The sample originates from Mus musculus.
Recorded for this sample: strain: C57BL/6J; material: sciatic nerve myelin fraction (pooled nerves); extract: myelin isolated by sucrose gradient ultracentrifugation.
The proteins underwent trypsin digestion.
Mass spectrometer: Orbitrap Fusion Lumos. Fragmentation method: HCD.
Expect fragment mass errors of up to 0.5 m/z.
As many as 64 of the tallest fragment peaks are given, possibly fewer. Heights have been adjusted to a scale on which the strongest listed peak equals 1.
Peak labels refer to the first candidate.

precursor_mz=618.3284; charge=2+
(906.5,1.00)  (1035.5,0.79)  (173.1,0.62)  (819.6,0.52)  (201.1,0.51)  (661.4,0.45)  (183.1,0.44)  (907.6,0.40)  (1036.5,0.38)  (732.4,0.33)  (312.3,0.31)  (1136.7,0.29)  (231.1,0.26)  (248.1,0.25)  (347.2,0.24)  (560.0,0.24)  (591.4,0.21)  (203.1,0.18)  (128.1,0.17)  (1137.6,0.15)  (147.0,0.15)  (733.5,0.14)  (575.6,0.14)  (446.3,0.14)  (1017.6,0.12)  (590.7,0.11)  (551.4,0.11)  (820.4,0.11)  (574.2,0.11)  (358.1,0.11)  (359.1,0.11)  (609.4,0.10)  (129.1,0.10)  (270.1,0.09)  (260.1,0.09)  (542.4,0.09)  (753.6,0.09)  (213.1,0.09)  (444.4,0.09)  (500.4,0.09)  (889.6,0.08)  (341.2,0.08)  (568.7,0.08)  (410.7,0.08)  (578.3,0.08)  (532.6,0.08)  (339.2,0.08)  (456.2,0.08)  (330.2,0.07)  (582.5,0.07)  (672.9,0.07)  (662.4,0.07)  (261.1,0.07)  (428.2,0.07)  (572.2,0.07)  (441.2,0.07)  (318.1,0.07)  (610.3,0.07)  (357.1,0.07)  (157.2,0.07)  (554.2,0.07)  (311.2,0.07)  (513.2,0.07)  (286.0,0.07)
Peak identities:
y1	147.0
a2	173.1
b2-H2O	183.1
b2	201.1
y2-NH3	231.1
y2	248.1
b3-H2O	312.3
y3	347.2
y8++	410.7
y4-H2O	428.2
y4	446.3
y5	574.2
p-H2O++	609.4
y6	661.4
y6 iso1	662.4
y7	732.4
y7 iso1	733.5
y8	819.6
y8 iso1	820.4
y9	906.5
y9 iso1	907.6
y10	1035.5
y10 iso1	1036.5
y11	1136.7
y11 iso1	1137.6
Proposed peptide: VTESSASQVVTK
Posterior probability: 99%
Modifications: none | Elemental formula: C51H90N14O21 | Monoisotopic mass: 1234.6405 Da | Precursor mass error: +1.4 ppm | Share of listed intensity explained: 68% | Cleavage: one end was not made by the enzyme